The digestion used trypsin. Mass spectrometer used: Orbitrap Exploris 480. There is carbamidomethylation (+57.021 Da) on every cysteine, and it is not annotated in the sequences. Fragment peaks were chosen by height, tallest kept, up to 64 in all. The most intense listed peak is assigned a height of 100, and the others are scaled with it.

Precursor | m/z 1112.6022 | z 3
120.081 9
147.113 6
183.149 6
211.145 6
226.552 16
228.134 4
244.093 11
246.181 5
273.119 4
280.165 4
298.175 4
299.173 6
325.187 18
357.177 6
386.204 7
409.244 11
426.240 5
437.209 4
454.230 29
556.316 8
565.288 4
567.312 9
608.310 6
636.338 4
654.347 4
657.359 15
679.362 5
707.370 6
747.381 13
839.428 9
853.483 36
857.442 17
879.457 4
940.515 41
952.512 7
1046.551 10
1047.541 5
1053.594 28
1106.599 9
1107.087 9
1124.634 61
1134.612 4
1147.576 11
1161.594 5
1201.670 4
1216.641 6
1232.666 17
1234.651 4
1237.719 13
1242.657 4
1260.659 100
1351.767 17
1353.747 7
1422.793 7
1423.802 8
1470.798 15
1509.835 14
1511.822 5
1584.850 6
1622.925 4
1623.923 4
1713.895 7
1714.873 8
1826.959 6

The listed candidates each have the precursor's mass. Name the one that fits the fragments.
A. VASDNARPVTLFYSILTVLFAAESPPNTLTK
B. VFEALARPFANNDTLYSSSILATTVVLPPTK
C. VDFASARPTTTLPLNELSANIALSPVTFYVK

Selected: C, VDFASARPTTTLPLNELSANIALSPVTFYVK. Matched b and y ions stand at 3 for A, 2 for B and 24 for C.

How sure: secure
Annotated peaks:
147.113  y1 +K
246.181  y2 +V
409.244  y3 +Y
556.316  y4 +F
657.359  y5 +T
853.483  y7 +PV
940.515  y8 +S
1053.594  y9 +L
1124.634  y10 +A
1237.719  y11 +I
1351.767  y12 +N
1422.793  y13 +A
1509.835  y14 +S
1622.925  y15 +L
747.381  b7
1147.576  b11
1260.659  b12 +L
679.362  b13++ +P
1470.798  b14 +L
1584.850  b15 +N
1713.895  b16 +E
857.442  b16++
1826.959  b17 +L
1106.599  b21++
565.288  b11-H2O++
1242.657  b12-H2O
1232.666  a12
183.149  internal LP-CO
211.145  internal LP
228.134  internal LN
244.093  internal NE
273.119  internal SAN
280.165  internal LSP-H2O
298.175  internal LSP
299.173  internal ANI
325.187  internal PLN
357.177  internal LNE
386.204  internal LSAN
454.230  internal PLNE
567.312  internal PLNEL
608.310  internal PVTFY
654.347  internal PLNELS
120.081  immonium F
1423.802  y13 isotope
1623.923  y15 isotope